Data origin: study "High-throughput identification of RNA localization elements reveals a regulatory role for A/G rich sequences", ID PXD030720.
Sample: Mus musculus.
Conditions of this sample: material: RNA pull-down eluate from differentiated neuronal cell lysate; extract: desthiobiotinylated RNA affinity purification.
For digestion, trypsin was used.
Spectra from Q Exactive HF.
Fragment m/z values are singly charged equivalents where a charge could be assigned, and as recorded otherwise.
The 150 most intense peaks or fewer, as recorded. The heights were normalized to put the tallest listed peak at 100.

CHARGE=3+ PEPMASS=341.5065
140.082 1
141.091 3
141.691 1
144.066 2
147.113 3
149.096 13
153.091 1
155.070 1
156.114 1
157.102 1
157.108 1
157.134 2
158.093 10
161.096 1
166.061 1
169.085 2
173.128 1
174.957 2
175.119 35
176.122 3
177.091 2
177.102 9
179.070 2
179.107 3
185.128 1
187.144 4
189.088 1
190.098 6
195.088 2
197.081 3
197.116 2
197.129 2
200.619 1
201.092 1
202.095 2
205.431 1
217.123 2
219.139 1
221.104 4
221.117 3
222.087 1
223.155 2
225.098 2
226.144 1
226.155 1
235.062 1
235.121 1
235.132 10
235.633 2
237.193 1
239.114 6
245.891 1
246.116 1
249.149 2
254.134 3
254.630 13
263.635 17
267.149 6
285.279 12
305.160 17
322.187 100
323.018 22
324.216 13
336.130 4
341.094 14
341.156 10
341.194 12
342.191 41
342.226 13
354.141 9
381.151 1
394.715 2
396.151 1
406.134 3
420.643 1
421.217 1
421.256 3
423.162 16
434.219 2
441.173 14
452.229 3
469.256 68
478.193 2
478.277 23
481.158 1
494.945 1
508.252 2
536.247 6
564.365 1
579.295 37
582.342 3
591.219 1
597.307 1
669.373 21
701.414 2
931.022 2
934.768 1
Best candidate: DTHSLFFR
Confidence in the match: 99%
Chemical formula: C47H67N13O13; Precursor error: -0.4 ppm; Share of listed intensity explained: 48%; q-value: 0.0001; Source protein: Dolichyl-diphosphooligosaccharide--protein glycosyltransferase 48 kDa subunit (Ddost, O54734); Species: Mus musculus; Measured neutral mass: 1021.498 Da; Order taken from the database: D1-H3
Peaks accounted for:
157.11  y1-H2O+
158.09  y1-NH3+
175.12  y1+
176.12  y1+ isotope
189.09  a2+
221.10  int TH-H2O
225.10  int HS
235.13  y3++
235.63  y3++ isotope
239.11  int TH
305.16  y2-NH3+
322.19  y2+
336.13  b3-H2O+
354.14  b3+
394.72  y6-H2O++
423.16  b4-H2O+
441.17  b4+
452.23  y3-NH3+
469.26  y3+
536.25  b5-H2O+
582.34  y4+
669.37  y5+